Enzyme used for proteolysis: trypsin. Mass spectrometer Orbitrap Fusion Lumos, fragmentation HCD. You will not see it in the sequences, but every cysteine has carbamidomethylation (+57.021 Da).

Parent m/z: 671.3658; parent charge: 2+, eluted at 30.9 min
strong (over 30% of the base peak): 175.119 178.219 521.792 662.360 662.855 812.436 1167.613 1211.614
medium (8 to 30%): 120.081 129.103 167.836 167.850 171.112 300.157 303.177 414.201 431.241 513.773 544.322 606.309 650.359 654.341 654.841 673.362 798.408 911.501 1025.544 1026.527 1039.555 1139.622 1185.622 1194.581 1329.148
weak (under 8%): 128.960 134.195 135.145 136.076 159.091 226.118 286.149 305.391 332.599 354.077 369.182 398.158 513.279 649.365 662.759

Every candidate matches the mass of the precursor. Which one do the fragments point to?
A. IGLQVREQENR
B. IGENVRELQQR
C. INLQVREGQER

B
Number of matched b and y ions: 3 for A, 13 for B and 2 for C.

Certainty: 99%
Assignments: 171.112 (b2+); 175.119 (y1+); 286.149 (y2-NH3+); 300.157 (b3+); 303.177 (y2+); 414.201 (b4+); 431.241 (y3+); 513.279 (y8-NH3++); 521.792 (y8++); 544.322 (y4+); 606.309 (y10-NH3++); 662.360 (prec-H2O++); 662.855 (prec-NH3++); 673.362 (y5+); 798.408 (b7+); 812.436 (y6-NH3+); 911.501 (b8+); 1025.544 (y8-NH3+); 1039.555 (b9+); 1139.622 (a10+); 1167.613 (b10+); 1211.614 (y10-NH3+)